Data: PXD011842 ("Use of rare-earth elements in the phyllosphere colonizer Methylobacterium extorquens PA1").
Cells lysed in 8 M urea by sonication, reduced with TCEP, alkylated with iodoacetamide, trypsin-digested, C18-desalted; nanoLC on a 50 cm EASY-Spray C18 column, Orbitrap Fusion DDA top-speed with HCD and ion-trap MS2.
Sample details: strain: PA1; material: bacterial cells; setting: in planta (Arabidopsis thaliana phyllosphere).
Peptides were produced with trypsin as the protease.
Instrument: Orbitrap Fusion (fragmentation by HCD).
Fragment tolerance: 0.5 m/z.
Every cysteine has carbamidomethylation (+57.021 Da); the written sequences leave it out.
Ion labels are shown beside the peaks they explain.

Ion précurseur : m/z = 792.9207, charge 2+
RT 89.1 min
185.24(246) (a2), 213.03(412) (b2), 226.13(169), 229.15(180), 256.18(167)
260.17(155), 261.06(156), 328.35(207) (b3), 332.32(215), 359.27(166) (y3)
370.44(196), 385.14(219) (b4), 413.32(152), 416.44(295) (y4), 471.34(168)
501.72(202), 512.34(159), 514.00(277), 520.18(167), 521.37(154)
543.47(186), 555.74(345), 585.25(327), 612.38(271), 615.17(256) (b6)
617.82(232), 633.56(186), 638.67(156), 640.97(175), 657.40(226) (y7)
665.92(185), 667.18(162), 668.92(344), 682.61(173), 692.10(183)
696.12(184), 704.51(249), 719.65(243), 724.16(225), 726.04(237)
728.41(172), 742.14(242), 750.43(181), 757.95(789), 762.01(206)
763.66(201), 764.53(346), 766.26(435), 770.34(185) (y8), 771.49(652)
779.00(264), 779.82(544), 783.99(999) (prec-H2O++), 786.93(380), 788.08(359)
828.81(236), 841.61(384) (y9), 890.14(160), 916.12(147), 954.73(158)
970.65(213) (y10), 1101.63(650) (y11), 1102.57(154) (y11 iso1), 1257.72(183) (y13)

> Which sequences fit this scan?
VLDGVMEAIGLAGPDK
Confidence: 99%
Other possibilities: none close

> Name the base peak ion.
The m/z 783.99 peak is prec-H2O++, meaning the whole peptide after loss of water.

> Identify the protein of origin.
Histidine--tRNA ligase (hisS, A0AAX3WJ73), residues 173 to 188.

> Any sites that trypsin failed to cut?
No, none.

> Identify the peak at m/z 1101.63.
The peak at m/z 1101.63 is assigned to y11, which represents the last 11 residues (MEAIGLAGPDK), charge 1+.